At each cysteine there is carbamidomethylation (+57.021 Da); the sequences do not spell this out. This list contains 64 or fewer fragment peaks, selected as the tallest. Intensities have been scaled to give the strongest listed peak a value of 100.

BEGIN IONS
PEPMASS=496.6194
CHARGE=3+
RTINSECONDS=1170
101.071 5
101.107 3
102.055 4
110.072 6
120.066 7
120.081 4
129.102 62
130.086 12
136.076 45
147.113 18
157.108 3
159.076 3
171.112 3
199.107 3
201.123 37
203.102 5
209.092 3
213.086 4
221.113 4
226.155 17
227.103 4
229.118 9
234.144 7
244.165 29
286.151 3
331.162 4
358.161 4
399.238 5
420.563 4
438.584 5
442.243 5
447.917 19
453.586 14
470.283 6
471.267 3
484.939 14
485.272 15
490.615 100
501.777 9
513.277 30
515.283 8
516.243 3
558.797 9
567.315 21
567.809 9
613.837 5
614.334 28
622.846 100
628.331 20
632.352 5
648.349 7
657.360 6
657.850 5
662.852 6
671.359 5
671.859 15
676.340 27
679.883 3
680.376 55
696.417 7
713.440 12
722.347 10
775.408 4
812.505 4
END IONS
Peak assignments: 101.11 [imm(K)]; 102.06 [imm(E)]; 129.10 [y1-18]; 130.09 [y1-17]; 136.08 [imm(Y)]; 147.11 [y1]; 171.11 [internal-VA]; 226.16 [y2-18]; 244.17 [y2]; 286.15 [b2]; 399.24 [b3]; 470.28 [internal-ARNK]; 490.62 [precursor-18^3+]; 501.78 [b8^2+]; 513.28 [b4]; 558.80 [b9^2+]; 613.84 [b10-18^2+]; 614.33 [b10-17^2+]; 622.85 [b10^2+]; 648.35 [a5]; 662.85 [b11-17^2+]; 676.34 [b5]; 696.42 [y6-17]; 713.44 [y6]; 775.41 [b6]; 812.51 [y7]
Top hit: RELNYVARNKPK
Confidence: almost certain, 99%
Modified residues: none; Elemental formula: C65H110N22O18; Monoisotopic mass: 1486.8368 Da; Precursor error: -0.3 ppm; Explained intensity: 61%; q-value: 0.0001; Species: Homo sapiens; Observed mass: 1486.836 Da; Residues whose order the peaks leave open: R1-E2, A7-R8

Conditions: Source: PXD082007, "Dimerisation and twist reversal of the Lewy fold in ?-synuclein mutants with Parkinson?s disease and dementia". Sample origin: Homo sapiens. Recorded for this sample: material: brain; extract: sarkosyl-insoluble fraction; method: label-free LC-MS/MS, Q Exactive Plus. The digest was prepared with trypsin. Fragmentation | HCD.